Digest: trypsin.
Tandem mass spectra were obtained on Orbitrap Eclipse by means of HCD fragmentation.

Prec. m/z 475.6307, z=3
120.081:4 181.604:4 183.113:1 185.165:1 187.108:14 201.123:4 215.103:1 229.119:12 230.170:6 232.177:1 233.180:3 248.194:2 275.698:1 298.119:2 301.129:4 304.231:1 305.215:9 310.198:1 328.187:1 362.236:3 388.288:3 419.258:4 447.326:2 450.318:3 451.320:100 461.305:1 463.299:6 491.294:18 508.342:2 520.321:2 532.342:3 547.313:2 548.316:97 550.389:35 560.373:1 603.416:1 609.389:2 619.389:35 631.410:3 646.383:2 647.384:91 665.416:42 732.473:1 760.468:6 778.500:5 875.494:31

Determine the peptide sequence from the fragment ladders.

The precursor has m/z 475.6307 and charge 3+, which gives a neutral mass of 1423.870 Da.

y series, C-terminal residue first, counted from water plus a proton (19.018):
y1 451.320: +432.302 = K(+304.21)
y2 550.389: +99.069 = V
y3 665.416: +115.027 = D
y4 778.500: +113.084 = L/I
From the final y ion to the whole peptide (MH+): 646.38 = maybe R + W, after taking off the terminal +304.21; order not shown

Starting from a proton (1.007), the b series reads from the N-terminus:
b1 491.294: +490.287 = W with the terminal +304.21
b2 548.316: +57.022 = G
b3 647.384: +99.068 = V
b4 760.468: +113.084 = L/I
b5 875.494: +115.026 = D
Remaining mass between the last b ion and MH+ - H2O: 531.37 = maybe K(+304.21) + V; order not shown

The peptide matched here is [TMTpro]-WGVIDVK[TMTpro]; its mass is calculated as 1423.868 Da. The masses do not tell L from I, so that choice is not read from the ladders.

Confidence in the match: very strong, 99%
What each peak is:
187.108 → internal-DV-CO
201.123 → internal-ID-CO
215.103 → internal-DV
229.119 → internal-ID
275.698 → y2²⁺
305.215 → whole tag
328.187 → internal-VID
451.320 → y1
463.299 → a1
491.294 → b1
520.321 → a2
548.316 → b2
550.389 → y2
619.389 → a3
647.384 → b3
665.416 → y3
732.473 → a4
760.468 → b4
778.500 → y4
875.494 → b5